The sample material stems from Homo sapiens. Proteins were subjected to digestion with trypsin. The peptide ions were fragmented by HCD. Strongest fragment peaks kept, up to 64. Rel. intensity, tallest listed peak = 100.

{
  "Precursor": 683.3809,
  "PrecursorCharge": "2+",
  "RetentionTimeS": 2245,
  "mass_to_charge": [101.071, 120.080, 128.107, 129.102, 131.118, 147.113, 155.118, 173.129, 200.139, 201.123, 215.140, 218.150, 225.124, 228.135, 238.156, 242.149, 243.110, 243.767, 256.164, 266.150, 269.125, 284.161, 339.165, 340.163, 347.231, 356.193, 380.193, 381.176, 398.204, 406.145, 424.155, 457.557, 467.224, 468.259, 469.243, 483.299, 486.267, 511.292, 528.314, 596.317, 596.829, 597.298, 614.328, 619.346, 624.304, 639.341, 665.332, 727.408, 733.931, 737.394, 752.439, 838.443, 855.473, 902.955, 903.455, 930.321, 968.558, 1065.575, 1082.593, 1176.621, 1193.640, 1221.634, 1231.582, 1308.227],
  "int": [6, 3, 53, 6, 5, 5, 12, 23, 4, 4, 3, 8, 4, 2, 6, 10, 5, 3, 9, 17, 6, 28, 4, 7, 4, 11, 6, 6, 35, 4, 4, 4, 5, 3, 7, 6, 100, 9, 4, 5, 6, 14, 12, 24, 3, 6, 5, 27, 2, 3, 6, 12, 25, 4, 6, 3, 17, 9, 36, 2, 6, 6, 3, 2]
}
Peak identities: y1 +K = 147.113; y2 +A = 218.150; y5 +PGN = 486.267; y6 +Q = 614.328; y7 +L = 727.408; y8 +Q = 855.473; y9 +L = 968.558; y10 +N = 1082.593; b2 +[Acetyl]-LQ = 284.161; b3 +N = 398.204; b4 +L = 511.292; b5 +Q = 639.341; b6 +L = 752.439; y1-H2O = 129.102; y2-H2O = 200.139; y2-NH3 = 201.123; y5-NH3 = 469.243; y6-NH3 = 597.298; y8-NH3 = 838.443; y10-NH3 = 1065.575; y11-NH3 = 1193.640; b2-H2O = 266.150; b3-H2O = 380.193; b3-NH3 = 381.176; a1 = 128.107; a2 = 256.164; internal NL = 228.135; internal LQ = 242.149; internal QN = 243.110; internal PGN = 269.125; internal PGNA = 340.163; internal QNL = 356.193; Q immonium = 101.071
Leading candidate: [Acetyl]-LQNLQLQPGNAK 99%
Mods: acetylation on the N-terminus; Chemical formula: C59H100N18O19; Theoretical neutral mass: 1364.7412 Da; Error: +4.4 ppm; Cleavages seen: 8 of 11; Protein match: Sterol carrier protein 2 (SCP2, P22307); Position in protein: 535-546; Taxon: Homo sapiens; Measured neutral mass: 1364.747 Da